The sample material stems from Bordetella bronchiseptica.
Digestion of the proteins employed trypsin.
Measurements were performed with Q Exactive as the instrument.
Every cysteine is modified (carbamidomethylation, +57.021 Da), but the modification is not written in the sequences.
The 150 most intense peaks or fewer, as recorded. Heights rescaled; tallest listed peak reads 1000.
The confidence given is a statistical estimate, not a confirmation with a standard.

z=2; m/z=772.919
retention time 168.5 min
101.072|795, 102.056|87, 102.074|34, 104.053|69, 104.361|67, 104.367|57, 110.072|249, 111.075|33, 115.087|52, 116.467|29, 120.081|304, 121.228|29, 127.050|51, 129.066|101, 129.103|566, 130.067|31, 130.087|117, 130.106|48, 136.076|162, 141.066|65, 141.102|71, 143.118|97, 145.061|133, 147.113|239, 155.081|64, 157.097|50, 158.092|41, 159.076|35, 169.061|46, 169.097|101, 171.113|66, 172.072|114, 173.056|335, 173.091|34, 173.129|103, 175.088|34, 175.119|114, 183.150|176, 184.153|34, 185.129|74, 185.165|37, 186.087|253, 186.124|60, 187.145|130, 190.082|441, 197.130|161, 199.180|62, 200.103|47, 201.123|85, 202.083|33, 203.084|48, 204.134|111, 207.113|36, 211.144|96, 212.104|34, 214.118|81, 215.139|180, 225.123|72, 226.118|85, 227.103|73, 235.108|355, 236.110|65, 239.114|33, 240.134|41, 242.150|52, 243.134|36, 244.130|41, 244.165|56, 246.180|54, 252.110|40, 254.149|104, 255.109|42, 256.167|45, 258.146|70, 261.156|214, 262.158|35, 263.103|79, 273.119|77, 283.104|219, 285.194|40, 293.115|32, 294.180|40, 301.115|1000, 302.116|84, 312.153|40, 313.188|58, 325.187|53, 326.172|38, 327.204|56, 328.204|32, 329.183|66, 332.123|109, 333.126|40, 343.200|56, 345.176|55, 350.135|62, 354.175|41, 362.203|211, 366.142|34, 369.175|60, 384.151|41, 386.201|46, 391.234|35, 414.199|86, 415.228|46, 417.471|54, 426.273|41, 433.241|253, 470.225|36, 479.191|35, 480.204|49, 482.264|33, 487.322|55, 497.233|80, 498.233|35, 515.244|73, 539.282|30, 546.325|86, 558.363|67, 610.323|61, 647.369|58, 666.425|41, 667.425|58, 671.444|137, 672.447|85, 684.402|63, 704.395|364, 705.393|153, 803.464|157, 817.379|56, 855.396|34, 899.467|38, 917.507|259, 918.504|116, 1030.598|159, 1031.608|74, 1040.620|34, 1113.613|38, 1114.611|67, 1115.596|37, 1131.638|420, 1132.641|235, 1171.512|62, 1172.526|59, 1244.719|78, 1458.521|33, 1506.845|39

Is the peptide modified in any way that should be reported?
No.

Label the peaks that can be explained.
[(147.113, "y1 +K"), (261.156, "y2 +N"), (362.203, "y3 +T"), (433.241, "y4 +A"), (546.325, "y5 +L"), (647.369, "y6 +T"), (704.395, "y7 +G"), (803.464, "y8 +V"), (917.507, "y9 +N"), (1030.598, "y10 +L"), (1131.638, "y11 +T"), (1244.719, "y12 +I"), (173.056, "b2 +DG"), (301.115, "b3 +Q"), (414.199, "b4 +I"), (515.244, "b5 +T"), (129.103, "y1-H2O"), (130.087, "y1-NH3"), (244.130, "y2-NH3"), (345.176, "y3-NH3"), (415.228, "y4-H2O"), (1114.611, "y11-NH3"), (283.104, "b3-H2O"), (497.233, "b5-H2O"), (610.323, "b6-H2O"), (145.061, "a2"), (273.119, "a3"), (386.201, "a4"), (240.134, "int VGT-H2O"), (258.146, "int VGT"), (325.187, "int QIT-H2O"), (327.204, "int LNV"), (329.183, "int TLN"), (343.200, "int QIT"), (101.072, "imm Q"), (102.074, "imm Q iso1"), (130.106, "y1-H2O iso1"), (262.158, "y2 iso1"), (302.116, "b3 iso1"), (498.233, "b5-H2O iso1"), (705.393, "y7 iso1"), (918.504, "y9 iso1"), (1031.608, "y10 iso1"), (1132.641, "y11 iso1")]

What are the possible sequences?
DGQITLNVGTLATNK [99%]